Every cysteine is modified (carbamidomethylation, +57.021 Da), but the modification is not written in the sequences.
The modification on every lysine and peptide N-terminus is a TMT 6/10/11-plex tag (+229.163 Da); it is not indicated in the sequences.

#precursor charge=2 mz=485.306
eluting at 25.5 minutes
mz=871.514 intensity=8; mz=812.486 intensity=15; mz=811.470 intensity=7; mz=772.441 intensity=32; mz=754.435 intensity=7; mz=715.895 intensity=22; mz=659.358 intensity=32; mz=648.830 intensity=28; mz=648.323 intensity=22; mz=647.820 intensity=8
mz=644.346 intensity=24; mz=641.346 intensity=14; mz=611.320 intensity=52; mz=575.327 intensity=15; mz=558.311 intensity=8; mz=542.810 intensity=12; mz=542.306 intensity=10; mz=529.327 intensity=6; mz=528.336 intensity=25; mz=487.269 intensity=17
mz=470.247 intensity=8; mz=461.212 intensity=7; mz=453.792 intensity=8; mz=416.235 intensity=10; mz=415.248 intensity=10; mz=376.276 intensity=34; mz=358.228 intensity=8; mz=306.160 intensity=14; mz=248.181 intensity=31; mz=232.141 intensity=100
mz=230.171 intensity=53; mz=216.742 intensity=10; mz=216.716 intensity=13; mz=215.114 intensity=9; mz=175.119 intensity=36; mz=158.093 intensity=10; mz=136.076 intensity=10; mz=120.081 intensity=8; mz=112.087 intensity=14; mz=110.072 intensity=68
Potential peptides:
#1 NALPIGR (prob. 0.85)
#2 QGLPGLR (prob. 0.10)
More than one peptide fits the precursor and some of the fragments.
Mods: only the fixed ones
Elemental formula: C40[13C]4H77N12[15N]O11
Theoretical neutral mass: 968.5970 Da
Explained intensity: 31%
Backbone bonds with an ion: 4 of 6
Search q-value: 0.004
Measured neutral mass: 968.597 Da
Residues the ladder does not order: N1-A2, P4-I5
Fragment annotation for the leading candidate: 232.141 (y2) | 230.171 (intact tag) | 175.119 (y1) | 528.336 (b3) | 112.087 (imm. R-NH3) | 415.248 (b2) | 158.093 (y1-NH3) | 215.114 (y2-NH3)

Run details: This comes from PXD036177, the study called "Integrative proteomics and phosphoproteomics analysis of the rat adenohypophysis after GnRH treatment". The biological source of the sample is Rattus norvegicus. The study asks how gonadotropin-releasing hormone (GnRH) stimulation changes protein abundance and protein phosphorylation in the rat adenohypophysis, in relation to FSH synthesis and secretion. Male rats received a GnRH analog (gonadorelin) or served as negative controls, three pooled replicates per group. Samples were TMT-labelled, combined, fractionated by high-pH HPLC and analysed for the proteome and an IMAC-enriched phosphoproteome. Conditions of this sample: material: adenohypophysis; multiplexed conditions: negative control and GnRH (gonadorelin) treated. Cleavage enzyme: trypsin. The measurements used Q Exactive HF as the mass spectrometer and HCD for fragmentation.